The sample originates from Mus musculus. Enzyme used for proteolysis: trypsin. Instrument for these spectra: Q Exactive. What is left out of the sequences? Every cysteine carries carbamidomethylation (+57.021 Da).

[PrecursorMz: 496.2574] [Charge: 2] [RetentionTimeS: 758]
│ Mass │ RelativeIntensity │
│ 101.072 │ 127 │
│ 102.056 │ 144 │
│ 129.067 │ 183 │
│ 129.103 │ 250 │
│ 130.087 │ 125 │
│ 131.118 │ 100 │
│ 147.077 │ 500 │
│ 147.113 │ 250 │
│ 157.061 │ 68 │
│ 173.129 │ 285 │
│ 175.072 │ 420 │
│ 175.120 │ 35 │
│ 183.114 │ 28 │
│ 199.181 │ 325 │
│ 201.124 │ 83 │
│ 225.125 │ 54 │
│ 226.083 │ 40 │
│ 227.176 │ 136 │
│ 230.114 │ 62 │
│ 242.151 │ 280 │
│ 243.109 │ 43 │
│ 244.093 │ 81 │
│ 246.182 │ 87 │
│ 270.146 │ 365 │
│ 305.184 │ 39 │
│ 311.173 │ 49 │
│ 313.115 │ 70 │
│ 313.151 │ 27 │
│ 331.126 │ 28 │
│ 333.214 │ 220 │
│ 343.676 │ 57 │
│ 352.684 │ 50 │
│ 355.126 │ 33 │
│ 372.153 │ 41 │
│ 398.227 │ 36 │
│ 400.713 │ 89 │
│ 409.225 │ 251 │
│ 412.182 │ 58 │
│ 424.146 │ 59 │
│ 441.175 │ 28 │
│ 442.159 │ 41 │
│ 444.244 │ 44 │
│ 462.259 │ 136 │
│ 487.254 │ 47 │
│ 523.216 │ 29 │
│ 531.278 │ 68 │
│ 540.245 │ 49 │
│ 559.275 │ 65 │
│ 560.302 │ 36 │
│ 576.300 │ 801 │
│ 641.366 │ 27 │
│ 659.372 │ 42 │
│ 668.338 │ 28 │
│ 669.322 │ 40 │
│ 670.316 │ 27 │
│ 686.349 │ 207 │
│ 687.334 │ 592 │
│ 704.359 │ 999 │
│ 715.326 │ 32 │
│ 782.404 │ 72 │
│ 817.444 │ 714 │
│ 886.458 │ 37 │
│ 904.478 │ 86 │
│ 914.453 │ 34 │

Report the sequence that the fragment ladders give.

A precursor at m/z 496.2574 with charge 2+ means a neutral mass of 990.500 Da.

y ions read from the C-terminal end; the starting point is water plus a proton (19.018):
y1 147.113: +128.095 = K
y2 246.182: +99.069 = V
y3 333.214: +87.032 = S
y4 462.259: +129.045 = E
y5 576.300: +114.041 = N
y6 704.359: +128.059 = Q
y7 817.444: +113.085 = L/I
y8 904.478: +87.034 = S
Between the last y ion and the whole peptide (MH+): 87.03 = S

Record: peptide SSLQNESVK, matched; mass 990.498 Da, calculated. The mass differences alone cannot distinguish L from I.

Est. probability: 0.99
Peak assignments:
147.113,y1
246.182,y2
333.214,y3
462.259,y4
576.300,y5
704.359,y6
352.684,y6++
817.444,y7
409.225,y7++
904.478,y8
175.072,b2
129.103,y1-H2O
130.087,y1-NH3
444.244,y4-H2O
559.275,y5-NH3
686.349,y6-H2O
687.334,y6-NH3
343.676,y6-H2O++
400.713,y7-NH3++
886.458,y8-H2O
157.061,b2-H2O
270.146,b3-H2O
147.077,a2
487.254,precursor-H2O++
173.129,internal SL-CO
183.114,internal SL-H2O
201.124,internal SL
226.083,internal NE-H2O
242.151,internal LQ
243.109,internal QN
244.093,internal NE
313.115,internal NES-H2O
331.126,internal NES
372.153,internal QNE
101.072,imm Q
102.056,imm E